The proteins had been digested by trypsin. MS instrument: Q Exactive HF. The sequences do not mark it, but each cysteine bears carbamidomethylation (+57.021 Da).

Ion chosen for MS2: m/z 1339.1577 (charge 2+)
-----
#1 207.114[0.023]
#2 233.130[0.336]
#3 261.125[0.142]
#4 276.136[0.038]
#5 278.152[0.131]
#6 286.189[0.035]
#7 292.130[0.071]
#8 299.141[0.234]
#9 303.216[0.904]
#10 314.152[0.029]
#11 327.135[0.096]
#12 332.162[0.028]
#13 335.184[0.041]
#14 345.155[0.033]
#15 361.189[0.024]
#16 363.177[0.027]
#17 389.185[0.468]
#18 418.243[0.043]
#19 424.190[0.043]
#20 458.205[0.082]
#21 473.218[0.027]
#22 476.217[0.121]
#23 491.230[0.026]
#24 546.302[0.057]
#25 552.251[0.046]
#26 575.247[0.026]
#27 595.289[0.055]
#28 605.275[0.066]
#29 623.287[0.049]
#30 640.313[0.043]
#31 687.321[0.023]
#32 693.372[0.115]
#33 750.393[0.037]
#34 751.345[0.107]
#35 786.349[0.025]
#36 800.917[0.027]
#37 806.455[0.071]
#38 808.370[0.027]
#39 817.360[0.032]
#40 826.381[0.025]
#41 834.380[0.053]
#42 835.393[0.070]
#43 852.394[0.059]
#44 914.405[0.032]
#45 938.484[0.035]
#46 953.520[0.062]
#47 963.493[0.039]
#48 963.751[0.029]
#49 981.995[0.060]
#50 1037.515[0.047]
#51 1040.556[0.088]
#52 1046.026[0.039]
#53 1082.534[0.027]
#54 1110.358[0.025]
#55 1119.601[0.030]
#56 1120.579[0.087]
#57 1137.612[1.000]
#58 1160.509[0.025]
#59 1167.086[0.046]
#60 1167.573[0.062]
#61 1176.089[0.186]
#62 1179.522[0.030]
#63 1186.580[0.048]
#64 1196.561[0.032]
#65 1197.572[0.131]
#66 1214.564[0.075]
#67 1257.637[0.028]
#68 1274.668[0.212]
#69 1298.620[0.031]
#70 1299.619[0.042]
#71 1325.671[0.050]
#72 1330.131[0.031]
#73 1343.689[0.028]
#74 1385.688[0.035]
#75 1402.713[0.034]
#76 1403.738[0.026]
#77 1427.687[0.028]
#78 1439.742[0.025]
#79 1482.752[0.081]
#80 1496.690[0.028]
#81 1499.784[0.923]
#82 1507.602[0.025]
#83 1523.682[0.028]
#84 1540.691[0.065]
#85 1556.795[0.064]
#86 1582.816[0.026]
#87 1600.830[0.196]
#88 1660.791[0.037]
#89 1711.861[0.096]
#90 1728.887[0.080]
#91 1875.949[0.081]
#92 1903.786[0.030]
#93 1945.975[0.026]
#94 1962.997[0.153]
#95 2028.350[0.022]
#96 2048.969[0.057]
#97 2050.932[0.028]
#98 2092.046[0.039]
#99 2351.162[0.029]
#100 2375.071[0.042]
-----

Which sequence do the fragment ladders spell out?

The precursor appears at m/z 1339.1577 with charge 2+; its neutral mass is 2676.301 Da.

y series from the C-terminal end, starting value H2O + H+ (19.018):
y2 303.216: +284.198 = a gap that fits K + R (order open)
y3 418.243: +115.027 = D
y4 546.302: +128.059 = Q
y5 693.372: +147.070 = F
y6 806.455: +113.083 = L/I
y7 953.520: +147.065 = F
y8 1040.556: +87.036 = S
y9 1137.612: +97.056 = P
y10 1274.668: +137.056 = H
y11 1402.713: +128.045 = Q
y12 1499.784: +97.071 = P
y13 1600.830: +101.046 = T
y14 1728.887: +128.057 = Q
y15 1875.949: +147.062 = F
y16 1962.997: +87.048 = S
y? 2351.162: +388.165 = residues left unassigned
Step from the final y ion to the whole peptide (MH+): 326.15 = maybe Y + Y

For the b series, read from the N-terminus and start from a proton (1.007):
b2 327.135: +326.128 = maybe Y + Y
b3 424.190: +97.055 = P
b? 1540.691: +1116.501 = residues left unassigned
b? 2375.071: +834.380 = residues left unassigned
From the last b ion to the whole peptide (MH+, less water): 284.23 = residues left unassigned

Given the precursor mass, the b ion at 424.190 and the y ion at 1962.997 break bonds that are 291.13 apart: a gap that fits Q + Y (order open)

What the steps support is [326.128 Da]P[291.13 Da]SFQTPQHPSFLFQD[284.198 Da]; they leave the rest open. L = Leu or Ile.

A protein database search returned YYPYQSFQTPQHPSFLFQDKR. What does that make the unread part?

- YY: calculated 326.127, observed 326.128
- YQ: calculated 291.122, observed 291.13
- KR: calculated 284.196, observed 284.198
Calculated mass 2676.276 Da; observed 2676.301 Da.

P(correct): 0.99
Ion assignments: int. YP-CO at 233.130; int. YP at 261.125; int. FQ at 276.136; y2-NH3 at 286.189; int. YQ at 292.130; a2 at 299.141; y2 at 303.216; int. PSF-H2O at 314.152; b2 at 327.135; int. PSF at 332.162; int. PQH at 363.177; int. PYQ at 389.185; y3 at 418.243; b3 at 424.190; int. PYQS at 476.217; int. QSFQ at 491.230; y4 at 546.302; int. YPYQ at 552.251; int. PYQSF at 623.287; y5 at 693.372; y12++ at 750.393; int. PYQSFQ at 751.345; y13++ at 800.917; y6 at 806.455; y15++ at 938.484; y7 at 953.520; y16++ at 981.995; y17-NH3++ at 1037.515; y8 at 1040.556; y17++ at 1046.026; y9-H2O at 1119.601; y9-NH3 at 1120.579; y9 at 1137.612; b9-H2O at 1160.509; y19-H2O++ at 1167.086; y19-NH3++ at 1167.573; y19++ at 1176.089; b19-NH3++ at 1179.522; y10 at 1274.668; precursor-H2O++ at 1330.131; y11-NH3 at 1385.688; y11 at 1402.713; y12-NH3 at 1482.752; y12 at 1499.784; b12-NH3 at 1523.682; b12 at 1540.691; y13-H2O at 1582.816; y13 at 1600.830; y14-NH3 at 1711.861; y14 at 1728.887; y15 at 1875.949; y16-NH3 at 1945.975; y16 at 1962.997; y19 at 2351.162; b19 at 2375.071